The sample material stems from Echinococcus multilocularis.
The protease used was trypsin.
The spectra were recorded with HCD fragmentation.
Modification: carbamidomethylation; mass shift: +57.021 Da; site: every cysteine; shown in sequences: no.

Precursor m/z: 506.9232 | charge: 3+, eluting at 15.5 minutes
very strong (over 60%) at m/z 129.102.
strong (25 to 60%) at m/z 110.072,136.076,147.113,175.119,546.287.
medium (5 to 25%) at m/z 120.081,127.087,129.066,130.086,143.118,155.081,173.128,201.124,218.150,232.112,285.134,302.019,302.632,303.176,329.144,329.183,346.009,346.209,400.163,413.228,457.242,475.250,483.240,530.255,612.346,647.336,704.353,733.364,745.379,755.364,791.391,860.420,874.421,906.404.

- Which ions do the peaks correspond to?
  {"147.113": "y1", "218.150": "y2", "346.209": "y3", "475.250": "y4", "546.287": "y5", "647.336": "y6", "704.353": "y7", "791.391": "y8", "906.404": "y9", "413.228": "b3", "129.102": "y1-H2O", "130.086": "y1-NH3", "201.124": "y2-NH3", "329.183": "y3-NH3", "457.242": "y4-H2O", "483.240": "b4-NH3", "285.134": "internal FH", "329.144": "internal AEQ", "110.072": "immonium H", "120.081": "immonium F"}

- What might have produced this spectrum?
  KFHSLDSGTAEQAK [high, 99%]

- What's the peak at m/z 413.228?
  The m/z 413.228 peak is b3, meaning the first 3 residues (KFH), charge 1+.

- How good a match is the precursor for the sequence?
  Calculated m/z 506.9231 implies an error of +0.2 ppm.

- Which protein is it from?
  Expressed conserved protein (EmuJ_000756800, A0A068Y694), residues 174 to 187.

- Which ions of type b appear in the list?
  b3.